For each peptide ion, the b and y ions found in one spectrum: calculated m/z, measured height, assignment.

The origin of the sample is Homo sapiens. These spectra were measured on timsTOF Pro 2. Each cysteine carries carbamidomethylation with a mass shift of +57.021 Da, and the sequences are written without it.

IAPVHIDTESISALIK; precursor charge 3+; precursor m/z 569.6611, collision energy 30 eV
260.197 : 568 y2
444.318 : 999 y4
531.350 : 596 y5
532.275 : 220 b10++
631.393 : 183 b6
644.434 : 92 y6
663.867 : 532 y12++
713.401 : 495 y13++
731.466 : 605 y7
761.927 : 302 y14++
797.446 : 458 y15++
860.509 : 92 y8
961.556 : 211 y9
976.510 : 137 b9
1063.542 : 101 b10
1076.583 : 220 y10
1189.667 : 568 y11
1263.658 : 504 b12
1326.726 : 101 y12
1334.695 : 101 b13

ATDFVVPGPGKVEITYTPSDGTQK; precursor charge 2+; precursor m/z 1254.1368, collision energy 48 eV
433.241 : 999 y4
548.267 : 220 y5
633.324 : 323 b6
732.352 : 426 y7
1097.511 : 397 y10

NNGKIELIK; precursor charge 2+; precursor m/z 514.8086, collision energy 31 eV
260.197 : 999 y2
414.210 : 511 b4
502.324 : 465 y4
527.294 : 965 b5
615.408 : 988 y5
656.336 : 250 b6
743.503 : 352 y6
769.420 : 261 b7
800.524 : 261 y7

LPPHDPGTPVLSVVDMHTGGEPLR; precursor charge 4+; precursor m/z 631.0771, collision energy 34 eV
385.256 : 621 y3
433.728 : 653 y8++
456.732 : 236 b9++
556.761 : 118 y10++
560.283 : 401 b5
571.320 : 338 y5
606.296 : 370 y11++
628.341 : 425 y6
655.830 : 999 y12++
699.346 : 228 y13++
729.389 : 378 y7
755.888 : 220 y14++
815.405 : 181 b8
866.448 : 401 y8
904.472 : 401 y17++
997.488 : 346 y9
1011.526 : 181 b10
1112.515 : 94 y10
1211.584 : 197 y11

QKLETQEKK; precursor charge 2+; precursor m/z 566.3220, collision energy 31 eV
257.161 : 999 b2
370.245 : 643 b3
499.287 : 539 b4
633.357 : 643 y5
762.399 : 551 y6
857.436 : 264 b7
875.483 : 425 y7
985.531 : 494 b8
1003.578 : 723 y8

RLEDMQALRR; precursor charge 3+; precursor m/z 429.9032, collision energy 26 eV
331.220 : 556 y2
387.724 : 999 y6++
514.262 : 266 b4
557.295 : 572 b9++
566.301 : 177 y9++
645.302 : 81 b5
773.361 : 354 b6
844.398 : 508 b7

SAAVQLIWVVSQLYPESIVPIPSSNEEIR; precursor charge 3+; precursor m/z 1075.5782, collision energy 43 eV
466.228 : 293 y8++
570.325 : 220 b6
620.830 : 247 y11++
660.331 : 101 y5
683.409 : 92 b7
833.936 : 257 y15++
869.488 : 211 b8
915.468 : 257 y16++
931.448 : 412 y8
1044.532 : 376 y9
1067.625 : 532 b10
1079.555 : 999 y19++
1141.585 : 733 y10
1240.653 : 101 y11
1395.799 : 101 b13
1558.863 : 431 b14
1666.865 : 92 y15

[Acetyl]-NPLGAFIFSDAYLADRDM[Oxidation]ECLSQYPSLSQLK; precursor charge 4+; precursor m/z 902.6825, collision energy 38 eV
367.198 : 764 b3
712.366 : 447 y12++
897.446 : 129 b16++
902.477 : 423 b8
1043.483 : 999 y17++
1079.001 : 870 y18++
1135.543 : 611 y19++

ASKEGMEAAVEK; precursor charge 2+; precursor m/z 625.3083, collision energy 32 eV
276.155 : 233 y2
375.224 : 289 y3
416.214 : 999 b4
733.319 : 255 b7
834.403 : 122 y8
1091.540 : 155 y10
1103.504 : 111 b11